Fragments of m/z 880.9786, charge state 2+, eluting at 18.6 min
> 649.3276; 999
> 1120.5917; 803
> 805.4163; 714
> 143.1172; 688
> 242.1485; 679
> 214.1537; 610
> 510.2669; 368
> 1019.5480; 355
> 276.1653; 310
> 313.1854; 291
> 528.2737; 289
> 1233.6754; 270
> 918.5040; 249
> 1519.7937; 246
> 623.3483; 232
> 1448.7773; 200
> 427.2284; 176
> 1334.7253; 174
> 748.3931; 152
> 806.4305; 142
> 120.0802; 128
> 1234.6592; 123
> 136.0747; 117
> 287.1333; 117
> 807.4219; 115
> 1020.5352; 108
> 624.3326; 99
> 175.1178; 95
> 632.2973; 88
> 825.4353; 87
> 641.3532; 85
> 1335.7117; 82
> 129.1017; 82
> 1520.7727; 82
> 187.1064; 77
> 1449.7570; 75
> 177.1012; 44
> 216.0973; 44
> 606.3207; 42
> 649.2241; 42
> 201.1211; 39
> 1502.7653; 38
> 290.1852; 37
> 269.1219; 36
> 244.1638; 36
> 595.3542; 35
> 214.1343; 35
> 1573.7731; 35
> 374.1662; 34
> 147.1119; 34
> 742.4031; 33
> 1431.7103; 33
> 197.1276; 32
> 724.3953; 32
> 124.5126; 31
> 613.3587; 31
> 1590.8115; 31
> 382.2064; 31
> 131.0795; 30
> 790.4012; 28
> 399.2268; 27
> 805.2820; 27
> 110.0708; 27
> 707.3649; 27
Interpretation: (cam)-LAANTLTTLGVPFETR (0.65)
Explained peaks:
120.0802 F immonium
143.1172 a1
175.1178 y1
197.1276 internal VP
214.1537 a2
216.0973 internal NT
242.1485 b2
269.1219 internal ANT-H2O
276.1653 y2
287.1333 internal ANT
313.1854 b3
374.1662 internal PFE
427.2284 b4
510.2669 b5-H2O
528.2737 b5
623.3483 b6-H2O
624.3326 b6-NH3
632.2973 y5-NH3
641.3532 b6
649.3276 y5
724.3953 b7-H2O
742.4031 b7
748.3931 y6
805.4163 y7
825.4353 b8-H2O
918.5040 y8
1019.5480 y9
1120.5917 y10
1233.6754 y11
1334.7253 y12
1448.7773 y13
1502.7653 y14-NH3
1519.7937 y14

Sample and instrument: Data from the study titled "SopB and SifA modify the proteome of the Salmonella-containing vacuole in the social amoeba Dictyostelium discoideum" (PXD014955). The study's record names Dictyostelium discoideum and Salmonella enterica subsp. enterica serovar Typhimurium str. 14028S. Recorded for this sample: fraction: gel slice 3. For digestion, trypsin was used. MS/MS on Q Exactive, fragmentation by HCD.